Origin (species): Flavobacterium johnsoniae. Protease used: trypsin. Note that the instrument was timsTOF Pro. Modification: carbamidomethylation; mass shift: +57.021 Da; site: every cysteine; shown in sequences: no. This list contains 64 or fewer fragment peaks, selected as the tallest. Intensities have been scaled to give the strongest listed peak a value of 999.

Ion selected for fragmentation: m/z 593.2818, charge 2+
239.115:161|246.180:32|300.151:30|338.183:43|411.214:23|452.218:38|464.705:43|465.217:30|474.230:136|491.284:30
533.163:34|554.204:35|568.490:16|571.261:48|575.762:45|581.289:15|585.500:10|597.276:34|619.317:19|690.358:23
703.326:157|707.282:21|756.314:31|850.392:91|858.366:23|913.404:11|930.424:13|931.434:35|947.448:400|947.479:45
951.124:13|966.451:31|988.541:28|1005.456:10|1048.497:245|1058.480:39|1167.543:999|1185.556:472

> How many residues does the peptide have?
It contains 9 residues.

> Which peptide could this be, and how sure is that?
HTPFHNNYR (prob. 0.99)

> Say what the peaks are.
239.115: b2, 338.183: y2, 452.218: y3, 465.217: b4-H2O, 474.230: y7++, 703.326: y5, 850.392: y6, 930.424: y7-NH3, 947.448: y7, 1048.497: y8, 1185.556: precursor

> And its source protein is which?
Elongation factor Tu (tuf, A5FIJ9), residues 321 to 329.

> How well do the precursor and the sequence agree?
Error in ppm: +1.3 (calculated m/z 593.2810).

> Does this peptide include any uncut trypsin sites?
Missed sites: 0.

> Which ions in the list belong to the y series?
y2, y3, y5, y6, y7 and y8.